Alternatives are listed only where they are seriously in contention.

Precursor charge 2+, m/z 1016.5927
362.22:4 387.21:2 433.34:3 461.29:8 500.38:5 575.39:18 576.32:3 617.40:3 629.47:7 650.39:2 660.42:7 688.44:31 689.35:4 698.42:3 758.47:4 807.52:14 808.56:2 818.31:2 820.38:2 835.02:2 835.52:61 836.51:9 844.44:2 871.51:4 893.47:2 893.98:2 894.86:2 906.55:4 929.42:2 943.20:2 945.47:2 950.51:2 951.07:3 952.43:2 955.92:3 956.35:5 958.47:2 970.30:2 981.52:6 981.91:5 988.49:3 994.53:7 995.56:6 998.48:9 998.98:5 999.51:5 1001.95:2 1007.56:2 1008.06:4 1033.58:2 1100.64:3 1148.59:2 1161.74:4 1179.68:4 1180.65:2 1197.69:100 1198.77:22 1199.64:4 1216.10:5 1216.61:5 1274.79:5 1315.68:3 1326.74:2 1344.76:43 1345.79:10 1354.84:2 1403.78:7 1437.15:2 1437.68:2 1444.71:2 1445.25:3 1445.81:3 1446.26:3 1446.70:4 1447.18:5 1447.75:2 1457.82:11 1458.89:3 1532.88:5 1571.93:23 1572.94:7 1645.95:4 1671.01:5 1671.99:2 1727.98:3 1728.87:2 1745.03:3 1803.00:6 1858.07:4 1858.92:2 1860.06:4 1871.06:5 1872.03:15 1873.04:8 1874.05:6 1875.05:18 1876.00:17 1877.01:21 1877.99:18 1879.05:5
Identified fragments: 387.21 = y3 | 500.38 = y4 | 629.47 = y5 | 758.47 = y6 | 871.51 = y7 | 1100.64 = y9 | 1197.69 = y10 | 1344.76 = y11 | 1457.82 = y12 | 1571.93 = y13 | 1671.01 = y14 | 362.22 = b1 | 461.29 = b2 | 575.39 = b3 | 688.44 = b4 | 835.52 = b5 | 1033.58 = b7 | 1161.74 = b8 | 1274.79 = b9 | 1403.78 = b10 | 1532.88 = b11 | 1645.95 = b12 | 1745.03 = b13 | 1858.07 = b14 | 981.52 = y8-H2O | 1179.68 = y10-H2O | 1326.74 = y11-H2O | 1727.98 = b13-NH3 | 433.34 = a2 | 660.42 = a4 | 807.52 = a5 | 1007.56 = p-H2O^2 | 576.32 = b3 iso1 | 689.35 = b4 iso1 | 836.51 = b5 iso1 | 1198.77 = y10 iso1 | 1345.79 = y11 iso1 | 1458.89 = y12 iso1 | 1572.94 = y13 iso1 | 1671.99 = y14 iso1 | 1728.87 = b13-NH3 iso1 | 1858.92 = b14 iso1
Best hit: (tmtpro)-GVNLFPTQIEEIVLR
Certainty: almost certain, 99%
Alternatives: none
Modifications: a TMTpro tag on the N-terminus | Elemental formula: C87[13C]7H155N21[15N]2O26 | Calculated mass: 2031.1689 Da | Cleavages seen: 14 of 14 | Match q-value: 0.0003

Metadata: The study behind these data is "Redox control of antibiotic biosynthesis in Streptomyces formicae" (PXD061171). The sample derives from Streptomyces formicae. The sample: material: whole-cell biomass; medium: SFM agar; time: 5 days growth. Enzyme: trypsin. The instrument in this experiment was Orbitrap Eclipse; ions were fragmented by CID. Fragment masses are of low resolution, good to about 0.5 m/z.